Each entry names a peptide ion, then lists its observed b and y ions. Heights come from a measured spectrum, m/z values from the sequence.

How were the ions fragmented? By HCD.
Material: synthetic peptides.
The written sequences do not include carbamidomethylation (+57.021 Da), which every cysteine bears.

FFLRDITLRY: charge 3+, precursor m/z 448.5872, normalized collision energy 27
598.843;100 <y9(2+)>
525.309;97 <y8(2+)>
552.314;12 <y4>
451.266;6 <y3>
468.767;4 <y7(2+)>
679.356;4 <b5>
295.144;4 <b2>
340.182;4 <b5(2+)>
780.425;2 <y6>
665.398;2 <y5>
792.440;2 <b6>
338.182;1 <y2>
276.661;1 <y4(2+)>
282.668;1 <b4(2+)>
182.081;1 <y1>
447.248;1 <b7(2+)>
581.840;1 <b9(2+)>

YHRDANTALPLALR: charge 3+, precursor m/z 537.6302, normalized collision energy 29
569.377;100 <y5>
465.215;40 <b8(2+)>
429.696;29 <b7(2+)>
285.192;29 <y5(2+)>
929.422;18 <b8>
682.461;17 <y6>
521.757;9 <b9(2+)>
1042.506;9 <b9>
472.324;9 <y4>
359.240;8 <y3>
379.172;6 <b6(2+)>
753.498;5 <y7>
757.338;4 <b6>
655.881;3 <y12(2+)>
175.119;3 <y1>
341.734;3 <y6(2+)>
858.385;3 <b7>
301.130;2 <b2>
724.410;2 <y13(2+)>
288.203;2 <y2>
854.546;1 <y8>
572.258;1 <b4>
322.151;1 <b5(2+)>
229.119;1 <b3(2+)>

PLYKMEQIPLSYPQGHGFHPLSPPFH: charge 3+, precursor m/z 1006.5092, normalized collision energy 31
497.251;100 <y4>
156.077;51 <y1>
211.144;43 <b2>
794.420;33 <y7>
1003.528;30 <b8>
1008.000;23 <y18(2+)>
584.283;20 <y5>
374.207;19 <b3>
400.198;18 <y3>
890.444;15 <b7>
1554.760;15 <y14>
777.884;15 <y14(2+)>
762.385;15 <b6>
502.302;12 <b4>
633.343;11 <b5>
1135.568;9 <y10>
931.478;8 <y8>
1112.554;6 <b19(2+)>
303.145;6 <y2>
902.931;5 <y16(2+)>
859.415;4 <y15(2+)>
1258.613;4 <y22(2+)>
1272.627;4 <y11>
1329.649;4 <y12>
636.817;4 <y11(2+)>
1261.138;3 <b22(2+)>
873.450;3 <b15(2+)>
1457.707;3 <y13>
665.328;3 <y12(2+)>
1463.760;3 <b12>
1078.547;3 <y9>
959.473;2 <y17(2+)>
697.367;2 <y6>
1217.622;2 <b21(2+)>
607.336;2 <b10(2+)>
970.490;2 <b17(2+)>

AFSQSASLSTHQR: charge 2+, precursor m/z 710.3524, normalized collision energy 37
986.501;100 <y9>
828.432;77 <y7>
899.469;69 <y8>
628.316;54 <y5>
219.113;43 <b2>
1201.592;35 <y11>
741.400;27 <y6>
175.119;22 <y1>
541.284;19 <y4>
440.236;18 <y3>
1114.560;17 <y10>
303.178;15 <y2>

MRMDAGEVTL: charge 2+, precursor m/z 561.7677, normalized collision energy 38
791.317;100 <b7>
233.150;27 <y2>
534.216;18 <b4>
662.275;18 <b6>
132.102;14 <y1>
890.386;12 <b8>
605.253;6 <b5>
288.149;3 <b2>
496.220;2 <b9(2+)>
991.434;1 <b9>
419.189;1 <b3>
331.641;1 <b6(2+)>
396.162;1 <b7(2+)>
303.130;1 <b5(2+)>
332.218;1 <y3>

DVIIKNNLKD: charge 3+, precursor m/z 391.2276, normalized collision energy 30
731.405;100 <y6>
422.748;62 <y7(2+)>
215.103;39 <b2>
366.206;38 <y6(2+)>
479.290;35 <y8(2+)>
603.310;33 <y5>
844.489;30 <y7>
262.140;27 <y2>
134.045;7 <y1>
375.224;7 <y3>
489.267;7 <y4>
328.187;2 <b3>

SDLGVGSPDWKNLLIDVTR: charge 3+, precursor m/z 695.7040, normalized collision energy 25
807.436;100 <y14(2+)>
885.481;65 <y16(2+)>
735.409;27 <y12(2+)>
856.970;23 <y15(2+)>
603.346;22 <y5>
716.430;19 <y6>
373.172;16 <b4>
472.240;16 <b5>
942.023;11 <y17(2+)>
490.262;11 <y4>
778.925;10 <y13(2+)>
798.425;9 <b15(2+)>
316.150;8 <b3>
203.066;8 <b2>
943.557;6 <y8>
629.369;6 <y10(2+)>
685.341;6 <b13(2+)>
375.235;5 <y3>
616.294;3 <b7>
829.514;3 <y7>
529.262;2 <b6>
628.799;2 <b12(2+)>
741.883;2 <b14(2+)>
1071.652;2 <y9>
536.330;2 <y9(2+)>
1369.675;1 <b13>
276.167;1 <y2>
1256.591;1 <b12>
1257.731;1 <y10>
1142.548;1 <b11>
302.177;1 <y5(2+)>
175.119;1 <y1>
1014.453;1 <b10>
686.883;1 <y11(2+)>
358.719;1 <y6(2+)>
999.536;1 <y18(2+)>
828.373;1 <b9>
571.777;1 <b11(2+)>
1469.811;1 <y12>
855.938;1 <b16(2+)>
1372.758;1 <y11>

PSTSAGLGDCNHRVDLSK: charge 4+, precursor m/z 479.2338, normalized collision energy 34
650.807;100 <y11(2+)>
564.783;20 <y9(2+)>
735.860;15 <y13(2+)>
234.145;14 <y2>
434.207;14 <y11(3+)>
622.296;13 <y10(2+)>
501.230;13 <b6>
147.113;12 <y1>
347.229;12 <y3>
707.349;10 <y12(2+)>
814.894;9 <y15(2+)>
771.378;8 <y14(2+)>
185.092;7 <b2>
373.172;6 <b4>
484.767;5 <y8(2+)>
471.902;4 <y12(3+)>
854.484;4 <y7>
462.256;3 <y4>
286.140;3 <b3>
415.200;3 <y10(3+)>
561.324;3 <y5>
376.857;3 <y9(3+)>
444.209;3 <b5>
717.425;3 <y6>
427.746;2 <y7(2+)>
490.909;2 <y13(3+)>

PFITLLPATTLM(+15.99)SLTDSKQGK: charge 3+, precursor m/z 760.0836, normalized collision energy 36
245.128;100 <b2>
963.511;32 <y9>
547.320;29 <y5>
358.213;29 <b3>
763.394;25 <y7>
797.411;22 <y15(2+)>
685.428;21 <b6>
459.260;20 <b4>
572.344;19 <b5>
662.347;15 <y6>
1110.546;13 <y10>
332.193;13 <y3>
876.479;12 <y8>
204.134;10 <y2>
460.288;10 <y4>
147.113;9 <y1>
1223.630;9 <y11>
1593.815;9 <y15>
853.953;5 <y16(2+)>
1324.678;4 <y12>
713.366;3 <y13(2+)>

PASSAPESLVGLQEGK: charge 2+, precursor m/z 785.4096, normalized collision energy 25
1156.621;100 <y11>
414.198;40 <b5>
631.341;19 <y6>
256.129;12 <b3>
169.097;10 <b2>
1401.722;10 <y14>
939.478;8 <b10>
1227.658;8 <y12>
730.409;8 <y7>
578.814;7 <y11(2+)>
930.525;6 <y9>
461.235;6 <y4>
343.161;6 <b4>
1314.690;6 <y13>
204.134;5 <y2>
1109.584;4 <b12>
843.493;4 <y8>
701.365;4 <y14(2+)>
840.410;4 <b9>
333.177;4 <y3>
614.333;3 <y12(2+)>
1059.568;3 <y10>
1366.685;3 <b14>
640.294;2 <b7>
727.326;2 <b8>
1237.642;2 <b13>
1472.759;2 <y15>
574.320;1 <y5>
996.500;1 <b11>
147.113;1 <y1>

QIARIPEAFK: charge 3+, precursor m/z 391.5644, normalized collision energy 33
147.113;100 <y1>
294.181;52 <y2>
466.272;45 <y8(2+)>
591.314;44 <y5>
365.218;37 <y3>
296.160;25 <y5(2+)>
494.261;20 <y4>
430.753;11 <y7(2+)>
513.790;8 <b9(2+)>
522.814;7 <y9(2+)>
469.288;5 <b4>
704.398;3 <y6>
808.468;3 <b7>
183.113;2 <y3(2+)>